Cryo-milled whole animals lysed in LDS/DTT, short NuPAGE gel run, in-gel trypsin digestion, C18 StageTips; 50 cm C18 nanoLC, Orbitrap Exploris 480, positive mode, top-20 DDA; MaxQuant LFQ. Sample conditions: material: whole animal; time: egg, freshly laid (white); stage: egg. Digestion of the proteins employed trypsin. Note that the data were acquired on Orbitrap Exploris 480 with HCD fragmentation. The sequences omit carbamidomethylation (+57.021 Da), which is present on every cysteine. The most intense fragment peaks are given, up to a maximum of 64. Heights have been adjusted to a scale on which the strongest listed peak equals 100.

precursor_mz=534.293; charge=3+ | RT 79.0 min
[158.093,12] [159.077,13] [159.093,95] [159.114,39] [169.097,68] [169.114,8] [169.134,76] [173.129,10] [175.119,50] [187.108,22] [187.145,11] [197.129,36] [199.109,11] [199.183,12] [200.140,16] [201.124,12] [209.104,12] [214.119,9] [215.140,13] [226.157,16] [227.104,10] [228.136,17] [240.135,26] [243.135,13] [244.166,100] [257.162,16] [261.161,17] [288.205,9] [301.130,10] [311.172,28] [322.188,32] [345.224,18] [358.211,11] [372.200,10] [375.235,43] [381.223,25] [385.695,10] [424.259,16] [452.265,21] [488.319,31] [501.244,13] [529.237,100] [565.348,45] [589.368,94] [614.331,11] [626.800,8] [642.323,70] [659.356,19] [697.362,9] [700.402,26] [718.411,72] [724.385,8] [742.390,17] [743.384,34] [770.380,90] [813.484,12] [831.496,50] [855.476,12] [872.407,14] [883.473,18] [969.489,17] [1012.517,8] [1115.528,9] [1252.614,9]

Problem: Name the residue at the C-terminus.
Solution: Residue: arginine (R).

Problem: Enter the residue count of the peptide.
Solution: Residue count: 13.

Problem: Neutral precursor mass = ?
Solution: The expression (m/z − 1.00728) × 3 evaluates to 1599.857 Da.

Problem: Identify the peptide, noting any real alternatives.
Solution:
- NREELQLETLSIR	very strong

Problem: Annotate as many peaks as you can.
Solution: 529.24 b4 | 589.37 y5 | 770.38 b6 | 718.41 y6 | 642.32 b5 | 831.50 y7 | 175.12 y1 | 375.24 y3 | 197.13 int TL-H2O | 488.32 y4 | 700.40 y6-H2O | 883.47 b7 | 742.39 a6 | 243.14 int EL | 215.14 int TL | 501.24 a4 | 158.09 y1-NH3 | 813.48 y7-H2O | 855.48 a7 | 201.12 int LS | 187.15 int TL-CO | 614.33 a5 | 358.21 y3-NH3 | 173.13 int LS-CO | 385.70 b6²⁺ | 372.20 a3 | 288.21 y2 | 1012.52 b8